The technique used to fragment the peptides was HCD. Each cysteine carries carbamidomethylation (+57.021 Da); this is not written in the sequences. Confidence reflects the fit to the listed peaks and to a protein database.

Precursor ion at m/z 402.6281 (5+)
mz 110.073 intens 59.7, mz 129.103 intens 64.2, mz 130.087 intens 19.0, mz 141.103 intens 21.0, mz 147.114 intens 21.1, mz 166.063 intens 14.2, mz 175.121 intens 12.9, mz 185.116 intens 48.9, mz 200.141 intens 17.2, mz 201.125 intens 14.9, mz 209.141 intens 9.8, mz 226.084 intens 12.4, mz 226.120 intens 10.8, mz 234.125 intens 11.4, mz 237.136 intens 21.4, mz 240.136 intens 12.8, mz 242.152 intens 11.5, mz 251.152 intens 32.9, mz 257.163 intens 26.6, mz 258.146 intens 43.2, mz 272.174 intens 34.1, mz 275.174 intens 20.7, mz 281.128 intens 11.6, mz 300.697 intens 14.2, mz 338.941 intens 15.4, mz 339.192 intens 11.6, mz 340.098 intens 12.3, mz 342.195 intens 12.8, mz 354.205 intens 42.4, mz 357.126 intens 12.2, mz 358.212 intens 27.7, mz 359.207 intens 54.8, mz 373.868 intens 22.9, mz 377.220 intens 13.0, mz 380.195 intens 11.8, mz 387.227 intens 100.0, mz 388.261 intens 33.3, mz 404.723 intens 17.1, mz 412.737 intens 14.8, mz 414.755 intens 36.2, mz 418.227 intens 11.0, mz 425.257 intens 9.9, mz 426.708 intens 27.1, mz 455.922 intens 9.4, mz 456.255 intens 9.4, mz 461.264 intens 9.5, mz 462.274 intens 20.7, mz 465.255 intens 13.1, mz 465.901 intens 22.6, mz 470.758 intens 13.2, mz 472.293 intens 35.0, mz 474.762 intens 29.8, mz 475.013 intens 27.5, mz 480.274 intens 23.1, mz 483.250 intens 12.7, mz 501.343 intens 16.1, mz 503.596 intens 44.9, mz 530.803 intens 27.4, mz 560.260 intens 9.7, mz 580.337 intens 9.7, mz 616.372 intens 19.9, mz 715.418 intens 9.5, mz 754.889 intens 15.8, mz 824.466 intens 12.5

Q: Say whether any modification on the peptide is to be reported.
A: None.

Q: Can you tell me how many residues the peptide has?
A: Number of residues: 17.

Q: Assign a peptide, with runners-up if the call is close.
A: LHEDKNLVHVAHDLIQK
Posterior probability: 0.99

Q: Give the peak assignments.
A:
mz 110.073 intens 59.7 H immonium, mz 129.103 intens 64.2 y(1)-H2O, mz 130.087 intens 19.0 y(1)-NH3, mz 141.103 intens 21.0 ?, mz 147.114 intens 21.1 y(1), mz 166.063 intens 14.2 ?, mz 175.121 intens 12.9 ?, mz 185.116 intens 48.9 ?, mz 200.141 intens 17.2 ?, mz 201.125 intens 14.9 ?, mz 209.141 intens 9.8 int. VH-CO, mz 226.084 intens 12.4 ?, mz 226.120 intens 10.8 ?, mz 234.125 intens 11.4 ?, mz 237.136 intens 21.4 int. VH, mz 240.136 intens 12.8 ?, mz 242.152 intens 11.5 int. IQ, mz 251.152 intens 32.9 b(2), mz 257.163 intens 26.6 y(2)-H2O, mz 258.146 intens 43.2 y(2)-NH3, mz 272.174 intens 34.1 ?, mz 275.174 intens 20.7 y(2), mz 281.128 intens 11.6 ?, mz 300.697 intens 14.2 ?, mz 338.941 intens 15.4 ?, mz 339.192 intens 11.6 ?, mz 340.098 intens 12.3 ?, mz 342.195 intens 12.8 ?, mz 354.205 intens 42.4 y(9)^3, mz 357.126 intens 12.2 ?, mz 358.212 intens 27.7 ?, mz 359.207 intens 54.8 ?, mz 373.868 intens 22.9 ?, mz 377.220 intens 13.0 y(6)^2, mz 380.195 intens 11.8 b(3), mz 387.227 intens 100.0 y(10)^3, mz 388.261 intens 33.3 y(3), mz 404.723 intens 17.1 ?, mz 412.737 intens 14.8 y(7)^2, mz 414.755 intens 36.2 ?, mz 418.227 intens 11.0 ?, mz 425.257 intens 9.9 ?, mz 426.708 intens 27.1 ?, mz 455.922 intens 9.4 ?, mz 456.255 intens 9.4 ?, mz 461.264 intens 9.5 ?, mz 462.274 intens 20.7 y(8)^2, mz 465.255 intens 13.1 b(12)^3, mz 465.901 intens 22.6 ?, mz 470.758 intens 13.2 ?, mz 472.293 intens 35.0 ?, mz 474.762 intens 29.8 ?, mz 475.013 intens 27.5 ?, mz 480.274 intens 23.1 ?, mz 483.250 intens 12.7 ?, mz 501.343 intens 16.1 y(4), mz 503.596 intens 44.9 b(13)^3, mz 530.803 intens 27.4 y(9)^2, mz 560.260 intens 9.7 ?, mz 580.337 intens 9.7 y(10)^2, mz 616.372 intens 19.9 y(5), mz 715.418 intens 9.5 ?, mz 754.889 intens 15.8 b(13)^2, mz 824.466 intens 12.5 y(7)

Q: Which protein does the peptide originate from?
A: Protein FAM118B (FAM118B, Q9BPY3), residues 94 to 110.

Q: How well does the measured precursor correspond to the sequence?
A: Since the calculated m/z is 402.6244, the error works out to +9.3 ppm.